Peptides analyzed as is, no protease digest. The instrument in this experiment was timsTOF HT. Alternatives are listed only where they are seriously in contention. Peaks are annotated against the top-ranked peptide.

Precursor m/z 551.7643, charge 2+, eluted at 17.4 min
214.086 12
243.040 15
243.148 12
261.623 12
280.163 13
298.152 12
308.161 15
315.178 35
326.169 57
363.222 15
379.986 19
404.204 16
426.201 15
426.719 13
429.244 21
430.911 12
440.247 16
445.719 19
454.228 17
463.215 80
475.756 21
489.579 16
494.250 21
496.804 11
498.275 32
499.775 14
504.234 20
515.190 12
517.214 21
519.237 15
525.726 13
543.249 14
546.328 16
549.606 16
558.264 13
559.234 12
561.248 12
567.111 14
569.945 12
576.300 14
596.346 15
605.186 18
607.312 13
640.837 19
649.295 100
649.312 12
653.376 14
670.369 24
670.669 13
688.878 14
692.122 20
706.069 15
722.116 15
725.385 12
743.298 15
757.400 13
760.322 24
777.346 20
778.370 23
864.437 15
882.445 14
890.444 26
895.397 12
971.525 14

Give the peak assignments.
y4 (463.215), y5 +W (649.295), y6 +Q (777.346), y7 +L (890.444), y7^2 (445.719), y8^2 +P (494.250), b3 +DPL (326.169), b4 +Q (454.228), b7 +WKN (882.445), y6-17 (760.322), b3-18 (308.161), b7-18 (864.437), precursor-17^2 (543.249), internal PLQWK (653.376)

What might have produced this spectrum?
1) DPLQWKNSD - 0.99

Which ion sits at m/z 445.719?
m/z: 445.719 | Ion: y7^2 | Description: the last 7 residues (LQWKNSD), charge 2+

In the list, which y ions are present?
y4, y5, y6, y7 and y8.

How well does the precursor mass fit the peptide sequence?
m/z calculated: 551.7618. Resulting error: +4.5 ppm.